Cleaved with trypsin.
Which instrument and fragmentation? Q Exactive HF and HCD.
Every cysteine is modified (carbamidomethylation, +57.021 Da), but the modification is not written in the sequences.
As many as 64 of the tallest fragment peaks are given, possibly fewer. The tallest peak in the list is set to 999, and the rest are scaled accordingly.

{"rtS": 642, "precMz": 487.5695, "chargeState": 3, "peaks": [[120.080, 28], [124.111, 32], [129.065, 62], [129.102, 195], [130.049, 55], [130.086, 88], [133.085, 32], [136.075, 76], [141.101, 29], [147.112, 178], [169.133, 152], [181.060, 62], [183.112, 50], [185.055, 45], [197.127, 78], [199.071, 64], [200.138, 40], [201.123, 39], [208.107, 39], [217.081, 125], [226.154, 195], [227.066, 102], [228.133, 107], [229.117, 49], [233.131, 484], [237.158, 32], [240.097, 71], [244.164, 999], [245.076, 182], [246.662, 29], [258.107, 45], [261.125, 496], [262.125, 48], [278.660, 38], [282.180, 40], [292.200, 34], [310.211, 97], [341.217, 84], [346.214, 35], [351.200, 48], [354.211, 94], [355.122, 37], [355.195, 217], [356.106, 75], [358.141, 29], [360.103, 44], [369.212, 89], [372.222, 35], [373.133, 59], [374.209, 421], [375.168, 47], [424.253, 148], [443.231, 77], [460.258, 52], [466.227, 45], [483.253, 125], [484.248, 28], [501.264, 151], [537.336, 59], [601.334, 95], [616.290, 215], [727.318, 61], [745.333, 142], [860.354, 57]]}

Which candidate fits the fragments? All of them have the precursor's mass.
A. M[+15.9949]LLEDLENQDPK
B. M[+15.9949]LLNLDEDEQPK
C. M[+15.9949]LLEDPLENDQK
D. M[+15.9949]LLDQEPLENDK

B.

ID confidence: 99%
Fragment ions:
mz,ion
129.102,y(1)-18
130.086,y(1)-17
147.112,y(1)
197.127,b(2)-64
200.138,internal-LN-28
201.123,internal-LD-28
217.081,internal-DE-28
226.154,y(2)-18
227.066,internal-DE-18
228.133,internal-LN
229.117,internal-LD
233.131,a(2)
240.097,internal-EQ-18
244.164,y(2)
245.076,internal-DE
258.107,internal-EQ
261.125,b(2)
310.211,b(3)-64
341.217,internal-LLN
346.214,a(3)
354.211,y(3)-18
355.122,internal-DEQ-18
355.195,y(3)-17
360.103,internal-DED
372.222,y(3)
373.133,internal-DEQ
374.209,b(3)
424.253,b(4)-64
483.253,y(4)-18
501.264,y(4)
537.336,b(5)-64
601.334,b(5)
616.290,y(5)
727.318,y(6)-18
745.333,y(6)
860.354,y(7)